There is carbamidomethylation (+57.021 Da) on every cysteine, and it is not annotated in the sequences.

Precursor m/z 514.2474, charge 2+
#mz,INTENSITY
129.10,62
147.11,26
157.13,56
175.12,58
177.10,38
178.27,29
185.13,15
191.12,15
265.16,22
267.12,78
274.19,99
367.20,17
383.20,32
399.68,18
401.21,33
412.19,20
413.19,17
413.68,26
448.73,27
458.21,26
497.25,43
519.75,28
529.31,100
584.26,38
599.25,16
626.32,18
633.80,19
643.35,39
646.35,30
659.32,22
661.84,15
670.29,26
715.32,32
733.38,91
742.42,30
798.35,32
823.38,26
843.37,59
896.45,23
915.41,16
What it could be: {"MYSKEDVR": "99%"}
Formula: C43H70N12O15S | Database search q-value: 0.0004 | Precursor neutral mass: 1026.480 Da
Fragment annotation:
y2	274.19
y6	733.38
a2	267.12
y1	175.12
y5	646.35
y7^2	448.73
y7	896.45
y6^2	367.20
Probably mixed in: AFHNEAQVNPERK (3+, m/z 513.93): y1 147.11, y4 529.31, b5 599.25, y5 643.35, b6 670.29, y6 742.42, b7 798.35

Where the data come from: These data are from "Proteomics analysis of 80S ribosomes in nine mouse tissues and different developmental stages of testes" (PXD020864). The sample analysed here came from Mus musculus. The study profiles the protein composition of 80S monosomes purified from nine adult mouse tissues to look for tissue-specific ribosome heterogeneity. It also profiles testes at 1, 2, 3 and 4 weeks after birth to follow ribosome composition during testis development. The sample: material: liver; time: adult; extract: 80S ribosome (monosome) proteins. enzyme=trypsin. Which instrument and fragmentation? Orbitrap Fusion Lumos and HCD.